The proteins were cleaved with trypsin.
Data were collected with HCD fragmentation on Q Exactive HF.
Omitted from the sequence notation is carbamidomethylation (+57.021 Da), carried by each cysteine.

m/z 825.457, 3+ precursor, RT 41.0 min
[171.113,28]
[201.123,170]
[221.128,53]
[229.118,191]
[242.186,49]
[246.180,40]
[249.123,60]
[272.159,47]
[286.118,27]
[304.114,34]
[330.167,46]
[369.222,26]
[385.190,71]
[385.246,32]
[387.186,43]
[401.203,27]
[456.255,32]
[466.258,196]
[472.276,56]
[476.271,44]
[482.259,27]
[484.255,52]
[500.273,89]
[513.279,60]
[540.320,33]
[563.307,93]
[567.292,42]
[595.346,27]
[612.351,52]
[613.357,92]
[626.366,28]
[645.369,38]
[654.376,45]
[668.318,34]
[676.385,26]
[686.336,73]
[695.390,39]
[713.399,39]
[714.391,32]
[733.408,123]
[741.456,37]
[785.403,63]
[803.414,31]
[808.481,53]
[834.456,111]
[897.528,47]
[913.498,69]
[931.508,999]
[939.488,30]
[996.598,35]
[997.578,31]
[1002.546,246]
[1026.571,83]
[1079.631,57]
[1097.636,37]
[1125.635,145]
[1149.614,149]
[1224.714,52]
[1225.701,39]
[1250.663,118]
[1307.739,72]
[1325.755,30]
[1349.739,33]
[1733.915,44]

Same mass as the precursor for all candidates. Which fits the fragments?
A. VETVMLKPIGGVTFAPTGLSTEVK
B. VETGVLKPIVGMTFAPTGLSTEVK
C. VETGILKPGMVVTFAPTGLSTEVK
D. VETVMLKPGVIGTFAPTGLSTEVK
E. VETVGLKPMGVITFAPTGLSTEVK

Choice C (VETGILKPGMVVTFAPTGLSTEVK). For the b and y ions, the match counts are 17 for A, 16 for B, 23 for C, 15 for D and 15 for E.

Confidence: confident
Interpreted peaks: y9 = 931.508 | y10 = 1002.546 | y9²⁺ = 466.258 | b2 = 229.118 | a2 = 201.123 | y11 = 1149.614 | b11 = 1125.635 | y7 = 733.408 | y12 = 1250.663 | y8 = 834.456 | y5 = 563.307 | b6 = 613.357 | b5 = 500.273 | b10 = 1026.571 | b13-H2O = 1307.739 | PGMV internal = 385.190 | y9-H2O = 913.498 | TF internal = 249.123 | a5 = 472.276 | TF-CO internal = 221.128 | PGMVV internal = 484.255 | b12 = 1224.714 | LK internal = 242.186 | TGI internal = 272.159 | b3 = 330.167 | b13-H2O²⁺ = 654.376 | y17 = 1733.915 | y4 = 476.271 | b4 = 387.186 | y2 = 246.180 | a11 = 1097.636 | b7 = 741.456 | y13 = 1349.739 | TGIL internal = 385.246 | b13 = 1325.755 | GI internal = 171.113 | ETGI internal = 401.203 | b6-H2O = 595.346 | b5-H2O = 482.259 | y6 = 676.385